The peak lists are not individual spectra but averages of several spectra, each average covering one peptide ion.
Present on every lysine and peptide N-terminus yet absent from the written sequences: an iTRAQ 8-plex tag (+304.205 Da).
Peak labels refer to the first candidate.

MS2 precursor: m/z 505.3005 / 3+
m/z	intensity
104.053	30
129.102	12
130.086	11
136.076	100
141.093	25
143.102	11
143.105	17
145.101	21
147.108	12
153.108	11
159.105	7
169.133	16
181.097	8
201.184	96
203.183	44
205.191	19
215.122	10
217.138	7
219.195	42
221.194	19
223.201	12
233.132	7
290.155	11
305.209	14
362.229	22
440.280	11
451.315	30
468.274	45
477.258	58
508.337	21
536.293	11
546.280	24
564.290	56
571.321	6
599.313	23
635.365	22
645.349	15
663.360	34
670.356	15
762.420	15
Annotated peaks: 451.315: y1, 508.337: y2, 362.229: b1, 477.258: b2, 564.290: b3, 663.360: b4, 762.420: b5, 546.280: b3-H2O, 645.349: b4-H2O, 536.293: a3, 635.365: a4, 104.053: imm(M), 305.209: whole tag
Proposed sequence: GDSVVLMGK
ID confidence: secure, 99%
Molecular formula: C52[13C]14H116N16[15N]2O19S; Monoisotopic mass: 1512.8795 Da; Intensity explained: 36%; Backbone bonds with an ion: 7 of 8

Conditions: Taxonomy: Arabidopsis thaliana. Fragmentation used: HCD.